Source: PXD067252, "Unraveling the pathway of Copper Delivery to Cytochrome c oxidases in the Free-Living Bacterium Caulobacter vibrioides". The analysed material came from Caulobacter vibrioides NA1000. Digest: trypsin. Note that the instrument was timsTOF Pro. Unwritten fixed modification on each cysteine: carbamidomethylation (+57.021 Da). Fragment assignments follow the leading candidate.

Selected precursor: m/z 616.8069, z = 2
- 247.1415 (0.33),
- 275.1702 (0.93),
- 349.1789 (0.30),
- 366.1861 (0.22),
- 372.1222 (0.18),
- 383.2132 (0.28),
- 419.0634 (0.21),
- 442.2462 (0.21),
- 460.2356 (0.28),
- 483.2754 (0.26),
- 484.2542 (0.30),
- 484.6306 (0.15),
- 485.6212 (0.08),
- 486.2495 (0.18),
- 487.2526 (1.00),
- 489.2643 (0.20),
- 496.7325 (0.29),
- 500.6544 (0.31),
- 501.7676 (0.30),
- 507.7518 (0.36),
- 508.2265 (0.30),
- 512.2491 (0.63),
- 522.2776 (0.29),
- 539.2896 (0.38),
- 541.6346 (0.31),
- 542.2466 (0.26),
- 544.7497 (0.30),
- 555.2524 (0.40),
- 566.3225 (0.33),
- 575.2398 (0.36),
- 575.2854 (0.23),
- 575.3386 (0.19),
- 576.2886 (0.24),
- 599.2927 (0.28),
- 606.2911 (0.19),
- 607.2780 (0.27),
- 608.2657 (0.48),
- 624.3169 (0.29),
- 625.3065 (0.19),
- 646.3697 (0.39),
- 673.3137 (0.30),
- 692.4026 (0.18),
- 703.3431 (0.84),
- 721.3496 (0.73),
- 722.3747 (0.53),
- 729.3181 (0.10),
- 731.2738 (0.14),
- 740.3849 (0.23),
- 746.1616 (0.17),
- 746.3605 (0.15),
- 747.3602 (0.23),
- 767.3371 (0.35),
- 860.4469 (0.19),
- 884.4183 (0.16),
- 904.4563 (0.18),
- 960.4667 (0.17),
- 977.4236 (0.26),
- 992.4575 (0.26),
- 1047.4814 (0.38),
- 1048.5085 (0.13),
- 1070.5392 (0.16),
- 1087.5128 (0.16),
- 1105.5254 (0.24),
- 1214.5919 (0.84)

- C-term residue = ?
  Lysine (K)

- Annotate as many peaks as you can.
  275.17: y3, 484.25: a4, 487.25: y5, 508.23: b9(2+), 512.25: b4, 606.29: y6-18, 607.28: y6-17, 624.32: y6, 703.34: y7-18, 721.35: y7, 746.36: b6, 884.42: y8, 1047.48: y9

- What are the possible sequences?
  KGYYPHPDGAK
Chance of being right: 99%
Other contenders: none

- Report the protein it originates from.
  Ribosomal-protein-S18-alanine acetyltransferase (CCNA_00056, A0A0H3C3N4), residues 129 to 139.